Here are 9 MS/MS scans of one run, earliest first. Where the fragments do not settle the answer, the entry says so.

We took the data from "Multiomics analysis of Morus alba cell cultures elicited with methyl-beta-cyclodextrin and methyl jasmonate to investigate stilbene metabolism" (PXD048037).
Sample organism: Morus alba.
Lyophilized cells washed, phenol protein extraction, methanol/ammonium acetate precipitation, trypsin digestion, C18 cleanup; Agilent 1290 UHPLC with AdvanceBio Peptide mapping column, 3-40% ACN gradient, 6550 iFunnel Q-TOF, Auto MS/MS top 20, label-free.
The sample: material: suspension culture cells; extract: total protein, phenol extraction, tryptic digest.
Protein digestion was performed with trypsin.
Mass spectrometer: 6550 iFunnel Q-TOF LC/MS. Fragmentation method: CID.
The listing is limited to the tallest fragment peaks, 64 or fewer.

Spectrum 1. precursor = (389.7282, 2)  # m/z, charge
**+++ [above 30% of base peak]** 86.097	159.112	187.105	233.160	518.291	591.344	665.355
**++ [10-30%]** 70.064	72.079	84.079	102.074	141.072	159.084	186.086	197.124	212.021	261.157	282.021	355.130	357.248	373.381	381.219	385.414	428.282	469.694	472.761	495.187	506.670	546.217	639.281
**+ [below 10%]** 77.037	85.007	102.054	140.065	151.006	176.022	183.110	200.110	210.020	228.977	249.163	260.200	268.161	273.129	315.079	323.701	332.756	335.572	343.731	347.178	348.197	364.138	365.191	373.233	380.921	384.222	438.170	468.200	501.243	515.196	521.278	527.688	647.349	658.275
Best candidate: SVYAPLK via the M+1 peak
Probability: 75%
Could also be: anything else, 25%
Interpreted peaks: 357.248 = y3; 428.282 = y4; 591.344 = y5; 187.105 = b2; 159.112 = a2; 70.064 = immonium P; 72.079 = immonium V; 84.079 = immonium K-NH3; 86.097 = immonium L/I

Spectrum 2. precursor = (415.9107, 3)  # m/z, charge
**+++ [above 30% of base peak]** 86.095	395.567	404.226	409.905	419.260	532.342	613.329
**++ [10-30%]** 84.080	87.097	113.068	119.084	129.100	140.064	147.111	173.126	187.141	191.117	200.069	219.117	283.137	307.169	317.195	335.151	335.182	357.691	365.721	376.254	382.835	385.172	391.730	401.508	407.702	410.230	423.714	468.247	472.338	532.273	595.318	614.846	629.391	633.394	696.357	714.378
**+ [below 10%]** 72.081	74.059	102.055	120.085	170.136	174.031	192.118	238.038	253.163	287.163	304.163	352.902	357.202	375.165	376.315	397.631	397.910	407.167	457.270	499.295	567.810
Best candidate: LRDIDTITK[+43.0058]K
Probability: 25%
Could also be: anything else, 75%
Interpreted peaks: 147.111 = y1; 74.059 = y1++; 419.260 = y3; 532.342 = y4; 633.394 = y5; 317.195 = y5++; 613.329 = b5; 307.169 = b5++; 714.378 = b6; 357.691 = b6++; 129.100 = y1-H2O; 253.163 = b2-NH3; 595.318 = b5-H2O; 696.357 = b6-H2O; 409.905 = parent-H2O+++; 410.230 = parent-NH3+++; 84.080 = immonium K-NH3; 86.095 = immonium L/I

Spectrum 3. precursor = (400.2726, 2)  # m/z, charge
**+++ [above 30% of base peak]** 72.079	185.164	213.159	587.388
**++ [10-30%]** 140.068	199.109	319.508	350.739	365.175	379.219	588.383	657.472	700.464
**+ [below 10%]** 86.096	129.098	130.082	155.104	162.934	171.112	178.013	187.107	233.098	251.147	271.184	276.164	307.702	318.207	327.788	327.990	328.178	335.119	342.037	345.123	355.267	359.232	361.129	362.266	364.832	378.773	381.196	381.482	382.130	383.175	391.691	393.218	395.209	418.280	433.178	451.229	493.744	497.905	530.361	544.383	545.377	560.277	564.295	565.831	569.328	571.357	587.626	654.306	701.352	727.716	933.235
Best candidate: VIGIVK[+43.0058]K
Probability: 80%
Could also be: VIGIVKK[+43.0058], 10%
The peaks do not settle the modification site.
Interpreted peaks, taking the likeliest candidate: 318.207 = y2; 530.361 = y4; 587.388 = y5; 700.464 = y6; 350.739 = y6++; 213.159 = b2; 185.164 = a2; 171.112 = internal IG; 72.079 = immonium V; 86.096 = immonium L/I

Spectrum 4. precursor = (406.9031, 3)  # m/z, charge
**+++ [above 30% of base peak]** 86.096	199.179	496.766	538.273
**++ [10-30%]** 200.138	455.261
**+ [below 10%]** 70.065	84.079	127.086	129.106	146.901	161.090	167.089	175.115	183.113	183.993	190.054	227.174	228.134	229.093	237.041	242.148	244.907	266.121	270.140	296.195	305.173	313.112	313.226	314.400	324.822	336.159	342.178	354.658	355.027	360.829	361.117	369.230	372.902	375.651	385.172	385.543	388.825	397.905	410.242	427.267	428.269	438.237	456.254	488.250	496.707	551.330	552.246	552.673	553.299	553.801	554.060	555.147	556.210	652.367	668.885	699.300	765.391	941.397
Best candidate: IIGGINIPHER
Probability: 30%
Could also be: anything else, 70%
Interpreted peaks: 175.115 = y1; 538.273 = y4; 765.391 = y6; 496.766 = y9++; 553.299 = y10++; 227.174 = b2; 488.250 = y9-NH3++; 551.330 = b6-NH3; 199.179 = a2; 200.138 = internal IN-CO; 228.134 = internal IN; 70.065 = immonium P; 86.096 = immonium L/I; 553.801 = y10++ isotope

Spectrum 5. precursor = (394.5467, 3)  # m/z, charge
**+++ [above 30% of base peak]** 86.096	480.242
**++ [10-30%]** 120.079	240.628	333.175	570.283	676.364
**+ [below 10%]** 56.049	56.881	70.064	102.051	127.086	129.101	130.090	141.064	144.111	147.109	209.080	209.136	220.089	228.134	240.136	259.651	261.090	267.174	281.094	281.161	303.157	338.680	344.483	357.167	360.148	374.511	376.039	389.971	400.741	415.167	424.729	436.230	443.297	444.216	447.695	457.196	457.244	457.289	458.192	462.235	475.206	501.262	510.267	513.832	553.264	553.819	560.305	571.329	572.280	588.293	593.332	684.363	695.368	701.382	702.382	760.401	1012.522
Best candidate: none found

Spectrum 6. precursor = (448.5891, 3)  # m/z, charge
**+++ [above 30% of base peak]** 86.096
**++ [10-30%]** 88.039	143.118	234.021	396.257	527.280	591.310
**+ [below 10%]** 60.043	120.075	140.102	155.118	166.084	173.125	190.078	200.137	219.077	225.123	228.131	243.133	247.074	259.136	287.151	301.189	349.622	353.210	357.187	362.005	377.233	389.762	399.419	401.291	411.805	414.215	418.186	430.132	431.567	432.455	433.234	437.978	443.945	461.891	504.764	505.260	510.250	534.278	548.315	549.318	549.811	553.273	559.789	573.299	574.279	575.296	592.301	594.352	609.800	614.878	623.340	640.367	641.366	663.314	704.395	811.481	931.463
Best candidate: NIEIGIIGTDKK[+43.0058]
Probability: 70%
Could also be: NIEIGIIGTDK[+43.0058]K, 20%
The peaks do not settle the modification site.
Interpreted peaks, taking the likeliest candidate: 433.234 = y3; 534.278 = y4; 591.310 = y5; 704.395 = y6; 228.131 = b2; 527.280 = b5; 640.367 = b6; 301.189 = y2-NH3; 259.136 = y4-NH3++; 573.299 = y5-H2O; 574.279 = y5-NH3; 287.151 = y5-H2O++; 549.811 = y10-H2O++; 510.250 = b5-NH3; 623.340 = b6-NH3; 200.137 = a2; 225.123 = internal IE-H2O; 243.133 = internal IE; 86.096 = immonium L/I; 88.039 = immonium D

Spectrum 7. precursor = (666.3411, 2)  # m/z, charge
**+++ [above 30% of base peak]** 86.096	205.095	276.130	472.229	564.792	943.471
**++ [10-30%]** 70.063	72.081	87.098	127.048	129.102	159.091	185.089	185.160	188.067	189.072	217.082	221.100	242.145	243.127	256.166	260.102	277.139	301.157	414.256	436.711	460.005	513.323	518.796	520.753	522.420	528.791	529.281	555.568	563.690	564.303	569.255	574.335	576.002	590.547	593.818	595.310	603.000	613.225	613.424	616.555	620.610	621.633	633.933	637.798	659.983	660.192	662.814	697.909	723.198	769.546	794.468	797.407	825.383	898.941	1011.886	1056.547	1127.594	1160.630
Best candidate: KGC[+57.0215]TPSQLALAW
Probability: 30%
Could also be: anything else, 70%
Interpreted peaks: 205.095 = y1; 276.130 = y2; 436.711 = b8++; 943.471 = b9; 472.229 = b9++; 1056.547 = b10; 1127.594 = b11; 564.303 = b11++; 70.063 = immonium P; 86.096 = immonium L/I; 159.091 = immonium W; 87.098 = immonium L/I isotope

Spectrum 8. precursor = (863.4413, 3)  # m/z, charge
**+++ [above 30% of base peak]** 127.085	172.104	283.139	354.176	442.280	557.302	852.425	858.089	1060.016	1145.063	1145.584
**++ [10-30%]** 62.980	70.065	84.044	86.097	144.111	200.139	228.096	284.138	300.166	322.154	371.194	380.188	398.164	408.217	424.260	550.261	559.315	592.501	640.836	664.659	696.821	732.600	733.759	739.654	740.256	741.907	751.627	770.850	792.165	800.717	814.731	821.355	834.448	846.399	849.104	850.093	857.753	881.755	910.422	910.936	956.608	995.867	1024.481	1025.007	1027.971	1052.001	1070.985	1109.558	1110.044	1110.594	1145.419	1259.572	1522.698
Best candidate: K[+43.0058]QAVANLWIEVEAHHFDPNAQK
Probability: 40%
Could also be: anything else, 60%
Interpreted peaks: 557.302 = y5; 910.936 = y15++; 1060.016 = y18++; 1109.558 = y19++; 1145.063 = y20++; 300.166 = b2; 283.139 = b2-NH3; 354.176 = b3-NH3; 144.111 = a1; 857.753 = parent-NH3+++; 398.164 = internal DPNA; 70.065 = immonium P; 84.044 = immonium E-H2O; 86.097 = immonium L/I

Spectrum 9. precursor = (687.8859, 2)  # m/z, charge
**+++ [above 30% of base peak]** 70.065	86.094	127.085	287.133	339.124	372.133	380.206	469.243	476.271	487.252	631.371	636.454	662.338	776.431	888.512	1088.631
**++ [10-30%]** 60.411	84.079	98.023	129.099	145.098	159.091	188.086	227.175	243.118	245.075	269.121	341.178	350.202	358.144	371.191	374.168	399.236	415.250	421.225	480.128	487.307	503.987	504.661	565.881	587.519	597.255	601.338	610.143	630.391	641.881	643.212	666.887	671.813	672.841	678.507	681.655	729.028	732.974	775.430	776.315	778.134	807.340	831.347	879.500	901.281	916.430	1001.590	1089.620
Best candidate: DK[+43.0058]SIILWDLTK
Probability: 90%
Could also be: none in contention
Mods: carbamylation on K2 | Explained intensity: 30%
Interpreted peaks: 476.271 = y4; 662.338 = y5; 775.430 = y6; 888.512 = y7; 1001.590 = y8; 1088.631 = y9; 287.133 = b2; 374.168 = b3; 487.252 = b4; 269.121 = b2-H2O; 469.243 = b4-H2O; 86.094 = immonium L/I; 159.091 = immonium W